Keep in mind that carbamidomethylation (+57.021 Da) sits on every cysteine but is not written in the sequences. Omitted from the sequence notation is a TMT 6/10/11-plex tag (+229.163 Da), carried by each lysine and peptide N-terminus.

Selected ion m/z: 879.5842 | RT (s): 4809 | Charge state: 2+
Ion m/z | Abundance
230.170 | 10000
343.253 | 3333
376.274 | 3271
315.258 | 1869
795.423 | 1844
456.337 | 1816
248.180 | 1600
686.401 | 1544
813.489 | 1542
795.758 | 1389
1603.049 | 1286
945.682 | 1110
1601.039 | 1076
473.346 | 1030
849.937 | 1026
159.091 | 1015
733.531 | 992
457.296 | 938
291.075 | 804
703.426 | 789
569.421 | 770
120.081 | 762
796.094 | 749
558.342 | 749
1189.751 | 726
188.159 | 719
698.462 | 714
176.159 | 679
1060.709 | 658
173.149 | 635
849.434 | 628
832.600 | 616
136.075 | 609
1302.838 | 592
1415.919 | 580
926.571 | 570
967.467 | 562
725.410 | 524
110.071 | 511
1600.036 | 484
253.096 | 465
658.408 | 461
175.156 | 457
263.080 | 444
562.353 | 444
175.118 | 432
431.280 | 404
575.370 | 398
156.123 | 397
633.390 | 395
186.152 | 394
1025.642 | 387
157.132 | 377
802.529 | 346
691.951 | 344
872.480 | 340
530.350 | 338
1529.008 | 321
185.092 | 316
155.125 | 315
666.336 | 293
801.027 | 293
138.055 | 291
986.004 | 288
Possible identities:
* LLLEDLVKK, confident
Formula: C74[13C]12H151N14[15N]3O20; Monoisotopic mass: 1757.1635 Da; Bonds covered: 8 of 8; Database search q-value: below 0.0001; From protein: Acetyl-CoA carboxylase 1 (Acaca, Q5SWU9); Location: 2221-2229; Taxon: Mus musculus; Observed mass: 1757.154 Da; Order taken from the database: none
Fragment ions: cleaved tag at 230.170; a_1 at 315.258; b_1 at 343.253; y_1 at 376.274; b_2 at 456.337; y_4^2+ at 473.346; b_3 at 569.421; b_8^2+ at 691.951; b_4 at 698.462; y_2 at 733.531; b_5 at 813.489; y_3 at 832.600; b_6 at 926.571; y_4 at 945.682; b_7 at 1025.642; y_5 at 1060.709; y_6 at 1189.751; y_7 at 1302.838; y_8 at 1415.919

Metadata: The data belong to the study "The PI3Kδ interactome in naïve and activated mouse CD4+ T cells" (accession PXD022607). The sample derives from Mus musculus. Proteins were digested with trypsin. Note that the data were acquired on Q Exactive Plus with HCD fragmentation.